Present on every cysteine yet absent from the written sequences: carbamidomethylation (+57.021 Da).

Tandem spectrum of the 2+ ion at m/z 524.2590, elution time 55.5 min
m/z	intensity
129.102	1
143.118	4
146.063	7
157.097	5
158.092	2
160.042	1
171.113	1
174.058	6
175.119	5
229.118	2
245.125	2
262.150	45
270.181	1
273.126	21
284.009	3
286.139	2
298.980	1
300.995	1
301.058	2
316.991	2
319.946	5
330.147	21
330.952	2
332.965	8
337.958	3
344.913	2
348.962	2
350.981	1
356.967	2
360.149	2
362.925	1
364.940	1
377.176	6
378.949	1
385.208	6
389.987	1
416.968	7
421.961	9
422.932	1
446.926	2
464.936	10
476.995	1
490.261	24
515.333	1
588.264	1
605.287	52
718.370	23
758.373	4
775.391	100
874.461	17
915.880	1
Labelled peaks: y1 +R at 175.12, y2 +S at 262.15, y3 +D at 377.18, y4 +I at 490.26, y5 +D at 605.29, y6 +L at 718.37, y7 +G at 775.39, y8 +V at 874.46, b1 +[+42.0106]-M at 174.06, b2 +V at 273.13, b3 +G at 330.15, y1-NH3 at 158.09, y2-NH3 at 245.13, y3-NH3 at 360.15, y5-NH3 at 588.26, a1 at 146.06, int VG-CO at 129.10, int GL-CO at 143.12, int VG at 157.10, int GL at 171.11, int LD at 229.12, int VGL at 270.18, int GLD at 286.14, int VGLD at 385.21
Assignment: [+42.0106]-MVGLDIDSR
Estimated confidence: 99%
Close rivals: -
Theoretical neutral mass: 1046.5066 Da
Bond coverage: 8 of 8
Neutral mass: 1046.503 Da
Order taken from the database: none

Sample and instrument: The sample derives from Homo sapiens. The proteins had been digested by trypsin. Peptide fragmentation: HCD.